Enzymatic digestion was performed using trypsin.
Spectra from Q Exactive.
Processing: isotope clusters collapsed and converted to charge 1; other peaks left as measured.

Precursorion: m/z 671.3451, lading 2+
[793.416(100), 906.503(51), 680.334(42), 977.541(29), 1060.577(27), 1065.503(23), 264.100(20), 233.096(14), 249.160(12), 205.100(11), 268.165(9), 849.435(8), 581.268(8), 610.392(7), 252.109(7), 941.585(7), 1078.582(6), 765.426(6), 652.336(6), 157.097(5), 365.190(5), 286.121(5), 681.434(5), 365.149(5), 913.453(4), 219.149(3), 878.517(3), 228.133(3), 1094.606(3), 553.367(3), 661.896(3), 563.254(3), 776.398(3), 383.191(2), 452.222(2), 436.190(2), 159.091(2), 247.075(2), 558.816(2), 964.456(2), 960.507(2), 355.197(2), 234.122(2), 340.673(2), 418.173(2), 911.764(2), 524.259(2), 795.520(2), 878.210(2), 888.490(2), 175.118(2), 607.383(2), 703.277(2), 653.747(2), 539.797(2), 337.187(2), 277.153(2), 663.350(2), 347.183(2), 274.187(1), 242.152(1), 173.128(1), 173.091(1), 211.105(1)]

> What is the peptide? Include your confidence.
HNLSEVLLATMN (firm)

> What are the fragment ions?
173.091: int AT
205.100: int TM-CO
228.133: int NL
233.096: int TM
247.075: y2-NH3
252.109: b2
264.100: y2
340.673: b6 2+
347.183: b3-H2O
365.149: y3
365.190: b3
418.173: y4-H2O
436.190: y4
452.222: b4
539.797: b10 2+
563.254: b5-H2O
581.268: b5
652.336: a6
680.334: b6
765.426: a7
776.398: b7-NH3
793.416: b7
888.490: b8-H2O
906.503: b8
960.507: b9-NH3
977.541: b9
1060.577: b10-H2O
1078.582: b10

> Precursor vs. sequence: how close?
Error in ppm: -0.1 (calculated m/z 671.3452).

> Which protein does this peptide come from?
Nuclear pore complex protein Nup93 (NUP93, Q8N1F7), residues 743 to 754.